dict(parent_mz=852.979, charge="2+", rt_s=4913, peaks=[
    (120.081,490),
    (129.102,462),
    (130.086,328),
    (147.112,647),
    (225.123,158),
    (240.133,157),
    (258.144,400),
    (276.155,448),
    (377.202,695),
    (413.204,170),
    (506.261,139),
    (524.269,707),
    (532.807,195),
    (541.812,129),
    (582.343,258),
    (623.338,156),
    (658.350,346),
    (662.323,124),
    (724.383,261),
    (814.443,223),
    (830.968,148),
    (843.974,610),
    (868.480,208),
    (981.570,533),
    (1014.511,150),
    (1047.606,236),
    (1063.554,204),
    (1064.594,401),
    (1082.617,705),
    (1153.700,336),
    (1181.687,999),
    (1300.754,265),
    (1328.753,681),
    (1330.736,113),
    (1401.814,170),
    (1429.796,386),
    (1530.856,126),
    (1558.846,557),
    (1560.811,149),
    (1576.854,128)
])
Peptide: [+42.0106]-SLSTARPLITVFTEK
How sure: 0.99
Next best: none in contention
Cleavages seen: 8 of 14
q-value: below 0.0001
Protein match: Large ribosomal subunit protein uL4 C-terminal domain-containing protein (100114585, A0A7M7G9F4)
Residues: 2-16
Organism: Nasonia vitripennis
Neutral mass: 1703.943 Da
Stretches of unproven order: S1-R6, P7-L8
Peaks accounted for: 1181.687 is b11, 524.269 is y4, 1082.617 is b10, 377.202 is y3, 1328.753 is b12, 147.112 is y1, 843.974 is parent-H2O++, 1558.846 is b14, 981.570 is b9, 120.081 is imm. F, 129.102 is y1-H2O, 276.155 is y2, 258.144 is y2-H2O, 1429.796 is b13, 658.350 is b6, 130.086 is y1-NH3, 1300.754 is a12, 724.383 is y6, 582.343 is b11-H2O++, 1047.606 is y9, 868.480 is b8, 532.807 is b10-H2O++, 1401.814 is a13, 413.204 is b4-H2O, 225.123 is b2-H2O, 623.338 is y5, 506.261 is y4-H2O, 541.812 is b10++, 1530.856 is a14

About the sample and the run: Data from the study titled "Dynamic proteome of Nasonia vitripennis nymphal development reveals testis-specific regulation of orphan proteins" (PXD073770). Sample source (organism): Nasonia vitripennis. Cleaved with trypsin. Spectra from Q Exactive HF.